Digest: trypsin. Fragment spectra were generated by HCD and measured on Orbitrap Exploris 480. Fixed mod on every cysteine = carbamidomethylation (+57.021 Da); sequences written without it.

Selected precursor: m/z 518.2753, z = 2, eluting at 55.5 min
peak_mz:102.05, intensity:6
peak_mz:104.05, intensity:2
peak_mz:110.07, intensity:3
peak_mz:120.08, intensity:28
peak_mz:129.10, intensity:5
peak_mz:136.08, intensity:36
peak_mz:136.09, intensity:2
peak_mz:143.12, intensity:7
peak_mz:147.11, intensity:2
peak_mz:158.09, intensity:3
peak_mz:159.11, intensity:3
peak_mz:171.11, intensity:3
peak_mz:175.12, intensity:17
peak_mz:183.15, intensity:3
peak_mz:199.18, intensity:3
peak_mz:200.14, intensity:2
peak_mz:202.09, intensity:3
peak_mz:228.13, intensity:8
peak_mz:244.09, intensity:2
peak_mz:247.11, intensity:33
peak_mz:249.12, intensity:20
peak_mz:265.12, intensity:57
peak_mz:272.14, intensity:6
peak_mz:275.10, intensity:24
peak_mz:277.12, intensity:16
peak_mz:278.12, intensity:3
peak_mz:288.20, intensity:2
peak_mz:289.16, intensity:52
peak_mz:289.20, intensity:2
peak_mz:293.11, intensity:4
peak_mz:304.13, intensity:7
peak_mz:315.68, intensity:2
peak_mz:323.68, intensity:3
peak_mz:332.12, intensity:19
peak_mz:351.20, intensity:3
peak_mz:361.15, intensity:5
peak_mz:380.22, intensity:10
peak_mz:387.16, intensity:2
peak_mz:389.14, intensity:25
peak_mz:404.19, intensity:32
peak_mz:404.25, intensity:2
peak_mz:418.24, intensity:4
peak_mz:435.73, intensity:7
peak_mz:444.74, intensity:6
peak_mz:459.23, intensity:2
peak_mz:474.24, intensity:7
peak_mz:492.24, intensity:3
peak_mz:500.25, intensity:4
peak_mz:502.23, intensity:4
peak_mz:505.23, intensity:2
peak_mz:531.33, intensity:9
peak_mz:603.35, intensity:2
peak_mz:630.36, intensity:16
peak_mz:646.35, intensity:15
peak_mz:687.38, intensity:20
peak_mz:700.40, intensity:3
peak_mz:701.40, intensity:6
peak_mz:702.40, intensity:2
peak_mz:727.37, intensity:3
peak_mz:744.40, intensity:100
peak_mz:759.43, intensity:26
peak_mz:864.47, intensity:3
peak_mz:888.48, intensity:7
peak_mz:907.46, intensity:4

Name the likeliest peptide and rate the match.
FELDLKDR (99%)

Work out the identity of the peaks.
immonium E at 102.05; immonium F at 120.08; y(1)-NH3 at 158.09; y(1) at 175.12; a(2) at 249.12; y(2)-H2O at 272.14; b(2) at 277.12; y(5)++ at 323.68; y(6)++ at 380.22; y(3) at 418.24; y(7)-H2O++ at 435.73; y(7)++ at 444.74; b(4) at 505.23; y(4) at 531.33; y(5) at 646.35; y(6) at 759.43; y(7) at 888.48
Probable co-eluting peptide: EYGGLLDNR, charge 2, m/z 518.76; its peaks: y(2) at 289.16; b(2) at 293.11; y(3) at 404.19; y(5) at 630.36; y(6) at 687.38; y(7) at 744.40; y(8) at 907.46